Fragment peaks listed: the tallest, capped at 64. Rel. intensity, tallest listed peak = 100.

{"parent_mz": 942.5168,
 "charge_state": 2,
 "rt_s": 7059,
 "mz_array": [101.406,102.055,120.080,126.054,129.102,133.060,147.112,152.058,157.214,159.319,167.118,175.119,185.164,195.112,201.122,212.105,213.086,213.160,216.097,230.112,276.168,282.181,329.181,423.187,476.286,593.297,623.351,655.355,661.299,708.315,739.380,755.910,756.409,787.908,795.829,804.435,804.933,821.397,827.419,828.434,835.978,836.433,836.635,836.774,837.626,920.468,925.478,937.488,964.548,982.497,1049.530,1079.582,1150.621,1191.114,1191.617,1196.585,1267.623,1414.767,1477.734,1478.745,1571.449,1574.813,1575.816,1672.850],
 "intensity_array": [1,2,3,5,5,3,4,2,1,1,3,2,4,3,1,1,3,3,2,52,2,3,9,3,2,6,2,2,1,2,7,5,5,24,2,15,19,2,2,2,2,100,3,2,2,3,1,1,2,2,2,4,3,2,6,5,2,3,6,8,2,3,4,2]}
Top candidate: LVPPPLAFEVLDAVM[+15.9949]EK 99%
Mods: oxidation on M15
Explained intensity: 67%
Bonds covered: 12 of 16
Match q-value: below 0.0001
Measured neutral mass: 1883.019 Da
Stretches of unproven order: L1-V2, P5-L6, A13-V14, M15-E16
Explained peaks:
mz,ion
147.112,y(1)
423.187,y(3)
593.297,y(5)
708.315,y(6)
821.397,y(7)
920.468,y(8)
1049.530,y(9)
1196.585,y(10)
1267.623,y(11)
1477.734,y(13)
739.380,y(13)^2
1574.813,y(14)
787.908,y(14)^2
836.433,y(15)^2
213.160,b(2)
964.548,b(9)
129.102,y(1)-18
755.910,y(14)-64^2
804.435,y(15)-64^2
827.419,y(15)-18^2
185.164,a(2)
167.118,int(PP-28)
195.112,int(PP)
282.181,int(PLA)
476.286,int(PPPLA)
623.351,int(PPPLAF)
102.055,E immonium
120.080,F immonium
756.409,y(14)-64^2 13C
804.933,y(15)-64^2 13C
1478.745,y(13) 13C
1575.816,y(14) 13C

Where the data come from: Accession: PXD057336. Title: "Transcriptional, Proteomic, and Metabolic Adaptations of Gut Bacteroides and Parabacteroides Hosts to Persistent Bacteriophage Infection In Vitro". Peptides were produced with trypsin as the protease. Note that the data were acquired on Orbitrap Exploris 480 with HCD fragmentation.